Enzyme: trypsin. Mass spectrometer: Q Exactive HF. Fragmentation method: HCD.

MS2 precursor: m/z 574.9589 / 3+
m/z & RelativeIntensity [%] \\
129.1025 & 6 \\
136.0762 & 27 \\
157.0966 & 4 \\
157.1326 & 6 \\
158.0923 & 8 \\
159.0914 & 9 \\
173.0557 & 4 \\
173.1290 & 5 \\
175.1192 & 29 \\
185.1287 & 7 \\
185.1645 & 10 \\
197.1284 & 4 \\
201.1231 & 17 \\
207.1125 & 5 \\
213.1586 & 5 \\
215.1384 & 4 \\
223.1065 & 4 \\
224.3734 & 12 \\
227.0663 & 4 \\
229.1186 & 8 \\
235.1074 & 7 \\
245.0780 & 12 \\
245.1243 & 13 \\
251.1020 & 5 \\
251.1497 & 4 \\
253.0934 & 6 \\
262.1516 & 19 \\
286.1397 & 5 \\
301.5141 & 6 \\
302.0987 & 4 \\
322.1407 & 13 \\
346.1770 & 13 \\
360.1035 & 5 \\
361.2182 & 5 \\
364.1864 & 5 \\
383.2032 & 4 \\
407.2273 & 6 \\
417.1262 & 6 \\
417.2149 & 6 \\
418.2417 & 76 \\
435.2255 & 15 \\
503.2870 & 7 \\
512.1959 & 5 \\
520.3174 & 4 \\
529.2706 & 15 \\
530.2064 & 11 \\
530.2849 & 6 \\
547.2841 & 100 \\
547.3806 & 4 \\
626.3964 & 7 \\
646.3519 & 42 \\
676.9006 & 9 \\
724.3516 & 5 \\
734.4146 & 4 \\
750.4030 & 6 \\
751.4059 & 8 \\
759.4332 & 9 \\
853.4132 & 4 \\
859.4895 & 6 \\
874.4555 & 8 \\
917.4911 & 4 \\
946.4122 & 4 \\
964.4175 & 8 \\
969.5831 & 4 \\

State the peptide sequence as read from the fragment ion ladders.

The precursor, m/z 574.9589 with charge state 3+, has neutral mass 1721.855 Da.

y ions: C-terminus first, starting mass water plus a proton (19.018):
y1 175.1192: +156.1014 = R
y2 262.1516: +87.0324 = S
y3 361.2182: +99.0666 = V
y4 418.2417: +57.0235 = G
y5 547.2841: +129.0424 = E
y6 646.3519: +99.0678 = V
y7 759.4332: +113.0813 = L/I
y8 874.4555: +115.0223 = D
MH+ minus the last y ion: 848.41 = an open gap

b series, N-terminal residue first, counted from a proton (1.007):
b2 201.1231: +200.1158 = a gap that fits L/I + S, or T + V (order open)
b3 364.1864: +163.0633 = Y
b4 435.2255: +71.0391 = A
b? 964.4175: +529.1920 = an open gap

Between the cleavages of b 435.2255 and y 874.4555, by the precursor mass: 414.19 = an open gap

Partial sequence: {200.1158}YA{414.19}DLVEGVSR. Each L may be isoleucine.

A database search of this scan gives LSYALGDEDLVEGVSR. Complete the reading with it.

- LS: calculated 200.116, observed 200.1158
- LGDE: calculated 414.175, observed 414.19
The whole peptide comes to 1721.847 Da, against 1721.855 measured.

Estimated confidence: secure, 99%
Peak annotations:
m/z 129.1025: internal GV-CO
m/z 136.0762: imm Y
m/z 157.0966: internal GV
m/z 157.1326: internal AL-CO
m/z 158.0923: y1-NH3
m/z 173.0557: internal GD
m/z 173.1290: a2
m/z 175.1192: y1
m/z 185.1287: internal AL
m/z 185.1645: internal LV-CO
m/z 201.1231: b2
m/z 207.1125: internal YA-CO
m/z 213.1586: internal LV
m/z 223.1065: internal SY-CO
m/z 227.0663: internal DE-H2O
m/z 229.1186: internal DL
m/z 235.1074: internal YA
m/z 245.0780: internal DE
m/z 245.1243: y2-NH3
m/z 251.1020: internal SY
m/z 262.1516: y2
m/z 286.1397: internal LGD
m/z 302.0987: internal GDE
m/z 322.1407: internal SYA
m/z 346.1770: b3-H2O
m/z 360.1035: internal DED
m/z 361.2182: y3
m/z 364.1864: b3
m/z 407.2273: a4
m/z 417.1262: internal GDED
m/z 417.2149: b4-H2O
m/z 418.2417: y4
m/z 435.2255: b4
m/z 529.2706: y5-H2O
m/z 547.2841: y5
m/z 646.3519: y6
m/z 759.4332: y7
m/z 874.4555: y8
m/z 946.4122: b9-H2O
m/z 964.4175: b9